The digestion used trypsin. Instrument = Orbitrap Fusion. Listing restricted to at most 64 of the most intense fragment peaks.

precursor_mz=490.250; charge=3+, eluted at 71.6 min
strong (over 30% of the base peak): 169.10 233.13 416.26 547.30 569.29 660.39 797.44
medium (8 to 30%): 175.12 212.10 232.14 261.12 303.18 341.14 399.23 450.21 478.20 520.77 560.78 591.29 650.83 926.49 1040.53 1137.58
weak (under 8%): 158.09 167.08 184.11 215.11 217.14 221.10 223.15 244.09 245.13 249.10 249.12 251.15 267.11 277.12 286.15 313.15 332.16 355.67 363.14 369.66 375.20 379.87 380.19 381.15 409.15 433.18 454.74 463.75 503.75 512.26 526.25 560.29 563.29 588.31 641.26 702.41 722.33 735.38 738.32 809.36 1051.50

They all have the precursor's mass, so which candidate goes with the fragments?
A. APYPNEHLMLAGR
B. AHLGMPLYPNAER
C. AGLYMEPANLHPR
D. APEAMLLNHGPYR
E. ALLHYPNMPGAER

APYPNEHLMLAGR, option A. Matched b and y fragment ions: 18 for A, 2 for B, 1 for C, 3 for D and 2 for E.

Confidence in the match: 99%
Labelled peaks:
158.09 → y1-NH3
169.10 → b2
175.12 → y1
184.11 → internal PN-CO
212.10 → internal PN
215.11 → y2-NH3
217.14 → internal LM-CO
223.15 → internal HL-CO
232.14 → y2
233.13 → internal PY-CO
244.09 → internal NE
245.13 → internal LM
249.10 → internal EH-H2O
251.15 → internal HL
261.12 → internal PY
267.11 → internal EH
286.15 → y3-NH3
303.18 → y3
332.16 → b3
341.14 → internal PNE
363.14 → internal NEH-H2O
379.87 → y10 3+
380.19 → internal EHL
381.15 → internal NEH
399.23 → y7 2+
416.26 → y4
454.74 → y8-H2O 2+
463.75 → y8 2+
478.20 → internal PNEH
512.26 → y9-NH3 2+
520.77 → y9 2+
547.30 → y5
560.29 → y10-H2O 2+
560.78 → y10-NH3 2+
569.29 → y10 2+
591.29 → internal PNEHL
650.83 → y11 2+
660.39 → y6
722.33 → internal PNEHLM
738.32 → internal PYPNEH
797.44 → y7
809.36 → b7
926.49 → y8
1040.53 → y9
1137.58 → y10